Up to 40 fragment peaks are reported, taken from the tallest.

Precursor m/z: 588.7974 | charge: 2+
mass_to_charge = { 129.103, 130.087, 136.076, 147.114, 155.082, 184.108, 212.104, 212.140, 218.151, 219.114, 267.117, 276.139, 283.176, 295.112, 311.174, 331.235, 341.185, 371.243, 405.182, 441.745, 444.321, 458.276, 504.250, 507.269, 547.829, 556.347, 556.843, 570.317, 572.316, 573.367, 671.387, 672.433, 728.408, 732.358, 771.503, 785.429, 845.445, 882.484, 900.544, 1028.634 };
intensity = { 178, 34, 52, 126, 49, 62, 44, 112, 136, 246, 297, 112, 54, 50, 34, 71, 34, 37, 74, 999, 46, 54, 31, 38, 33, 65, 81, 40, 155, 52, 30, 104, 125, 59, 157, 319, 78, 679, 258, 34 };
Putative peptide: YMPGGVNSPVR
How sure: 99%
Modifications: none; Elemental formula: C51H81N15O15S; Monoisotopic mass: 1175.5757 Da; Mass error: +3.8 ppm; Share of listed intensity explained: 57%; Cleavages seen: 8 of 10
Annotated peaks: 441.745 is y9²⁺ | 882.484 is y9 | 785.429 is y8 | 267.117 is a2 | 572.316 is y5 | 728.408 is y7 | 458.276 is y4 | 136.076 is imm(Y) | 295.112 is b2 | 155.082 is internal PG | 212.104 is internal PGG | 507.269 is y10²⁺ | 371.243 is y3 | 311.174 is internal PGGV | 671.387 is y6

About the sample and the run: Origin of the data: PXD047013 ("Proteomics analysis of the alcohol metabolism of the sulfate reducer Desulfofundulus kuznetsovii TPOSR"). Derived from Desulfofundulus sp. TPOSR. Sample conditions: strain: TPOSR (DSM 110707); genome: GCF_011393055.1; material: cells; treatment: lactate (20 mM) as electron donor; time: mid-exponential phase. Proteins were cut into peptides with trypsin. The spectra come from Orbitrap Exploris 480, and fragmentation was by HCD.